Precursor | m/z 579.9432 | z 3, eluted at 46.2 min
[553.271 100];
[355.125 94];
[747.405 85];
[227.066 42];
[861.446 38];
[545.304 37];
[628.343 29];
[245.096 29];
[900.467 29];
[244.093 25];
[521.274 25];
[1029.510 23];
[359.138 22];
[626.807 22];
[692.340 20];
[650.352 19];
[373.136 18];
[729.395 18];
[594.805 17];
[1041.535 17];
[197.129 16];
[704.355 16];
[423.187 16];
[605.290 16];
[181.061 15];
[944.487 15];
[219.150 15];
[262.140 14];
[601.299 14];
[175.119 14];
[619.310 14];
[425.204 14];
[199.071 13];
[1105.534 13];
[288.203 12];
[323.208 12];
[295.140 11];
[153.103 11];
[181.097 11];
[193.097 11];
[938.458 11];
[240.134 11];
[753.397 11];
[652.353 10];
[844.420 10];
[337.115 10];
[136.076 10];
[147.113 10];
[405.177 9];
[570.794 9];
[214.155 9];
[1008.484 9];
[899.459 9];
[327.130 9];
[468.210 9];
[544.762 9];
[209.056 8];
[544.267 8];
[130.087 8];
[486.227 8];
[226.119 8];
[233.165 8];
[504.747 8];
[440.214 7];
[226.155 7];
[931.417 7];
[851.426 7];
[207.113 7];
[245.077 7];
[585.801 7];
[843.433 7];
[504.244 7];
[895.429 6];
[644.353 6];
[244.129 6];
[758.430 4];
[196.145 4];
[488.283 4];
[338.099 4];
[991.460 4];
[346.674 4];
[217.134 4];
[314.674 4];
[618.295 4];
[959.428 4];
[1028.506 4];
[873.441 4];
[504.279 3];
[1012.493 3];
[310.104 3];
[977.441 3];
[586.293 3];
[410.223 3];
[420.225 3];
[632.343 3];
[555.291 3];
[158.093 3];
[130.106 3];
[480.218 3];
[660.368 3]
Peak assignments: y1 = 147.11, y2 = 262.14, y3 = 425.20, y5 = 650.35, y6 = 747.41, y7 = 861.45, y8 = 1008.48, y8(2+) = 504.75, y9 = 1105.53, y9(2+) = 553.27, y10(2+) = 626.81, b2 = 245.08, b3 = 373.14, y1-NH3 = 130.09, y2-H2O = 244.13, y5-H2O = 632.34, y6-H2O = 729.40, y7-H2O = 843.43, y7-NH3 = 844.42, y8-CH4SO = 944.49, y8-NH3 = 991.46, y9-CH4SO = 1041.54, y9-CH4SO(2+) = 521.27, y9-H2O(2+) = 544.27, y9-NH3(2+) = 544.76, y10-CH4SO(2+) = 594.81, y10-NH3(2+) = 618.30, b2-H2O = 227.07, b3-H2O = 355.13, b4-H2O = 468.21, PK internal = 226.16, DQ internal = 244.09, PM(+15.99) internal = 245.10, PPK internal = 323.21, PM(+15.99)N internal = 359.14, DQIF internal = 504.24, PPKYD internal = 601.30, Y immonium = 136.08
Putative peptide: EDQIFPM(+15.99)NPPKYDK
Reliability: 99%
Modified residues: oxidation on M7
Theoretical neutral mass: 1736.8080 Da
Organism: Mus musculus
Precursor neutral mass: 1736.808 Da
Order not fixed by the main ion series: E1-D2, P10-K11

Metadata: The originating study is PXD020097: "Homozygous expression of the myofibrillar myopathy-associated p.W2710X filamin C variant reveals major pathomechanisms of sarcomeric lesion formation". The specimen is from Mus musculus. Sample details: material: soleus muscle fiber sarcoplasm, laser-microdissected; extract: tryptic digest. Peptides were generated by digestion with trypsin. The experiment used Q Exactive as its mass spectrometer.